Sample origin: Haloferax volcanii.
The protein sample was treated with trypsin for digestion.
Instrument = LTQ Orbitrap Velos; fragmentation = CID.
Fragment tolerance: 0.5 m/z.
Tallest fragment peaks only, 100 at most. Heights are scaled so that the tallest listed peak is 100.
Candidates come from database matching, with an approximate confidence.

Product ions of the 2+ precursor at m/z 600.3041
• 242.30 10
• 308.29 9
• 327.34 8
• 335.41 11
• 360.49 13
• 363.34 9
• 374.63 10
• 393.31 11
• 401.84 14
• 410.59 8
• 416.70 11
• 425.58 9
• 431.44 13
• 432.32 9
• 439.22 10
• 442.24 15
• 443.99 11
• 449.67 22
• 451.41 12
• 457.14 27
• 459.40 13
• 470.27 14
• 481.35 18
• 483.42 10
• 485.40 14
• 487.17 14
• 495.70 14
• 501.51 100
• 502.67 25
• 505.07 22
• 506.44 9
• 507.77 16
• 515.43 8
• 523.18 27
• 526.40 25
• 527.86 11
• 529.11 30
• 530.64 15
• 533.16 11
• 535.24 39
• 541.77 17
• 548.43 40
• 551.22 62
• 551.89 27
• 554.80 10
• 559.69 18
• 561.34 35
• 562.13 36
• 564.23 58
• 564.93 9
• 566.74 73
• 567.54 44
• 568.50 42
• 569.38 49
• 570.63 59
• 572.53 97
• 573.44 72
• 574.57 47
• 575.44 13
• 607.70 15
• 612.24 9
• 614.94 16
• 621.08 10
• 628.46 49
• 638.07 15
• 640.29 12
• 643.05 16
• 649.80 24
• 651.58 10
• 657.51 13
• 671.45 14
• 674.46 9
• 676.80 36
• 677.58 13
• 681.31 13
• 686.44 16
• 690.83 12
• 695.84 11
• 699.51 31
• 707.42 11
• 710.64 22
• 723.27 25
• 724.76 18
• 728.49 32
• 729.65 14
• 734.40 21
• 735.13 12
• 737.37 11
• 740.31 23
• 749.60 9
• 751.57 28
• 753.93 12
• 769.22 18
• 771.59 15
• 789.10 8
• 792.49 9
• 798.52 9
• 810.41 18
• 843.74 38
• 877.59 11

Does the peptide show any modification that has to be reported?
None to report.

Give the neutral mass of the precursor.
Multiplying (m/z − 1.00728) by 2 gives a neutral mass of 1198.594 Da.

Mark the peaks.
501.51 = y4, 572.53 = y5 +A, 671.45 = y6 +V, 728.49 = y7 +G, 843.74 = y8 +D, 551.22 = y11^2+ +AAD, 242.30 = b3 +VAA, 628.46 = b7, 699.51 = b8 +A, 502.67 = y4 isotope, 729.65 = y7 isotope

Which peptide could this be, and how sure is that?
VAADDGVAPQTR
P(correct): 99%

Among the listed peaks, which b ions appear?
b3, b7 and b8.

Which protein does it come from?
Elongation factor 1-alpha (tuf, A0A6C0USX6), residues 115 to 126; it is shared, with other genes numbering 1.

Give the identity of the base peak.
m/z 501.51 is assigned as y4, that is, the last 4 residues (PQTR), charge 1+.

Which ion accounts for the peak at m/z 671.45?
m/z 671.45 is assigned as y6, that is, the last 6 residues (VAPQTR), charge 1+.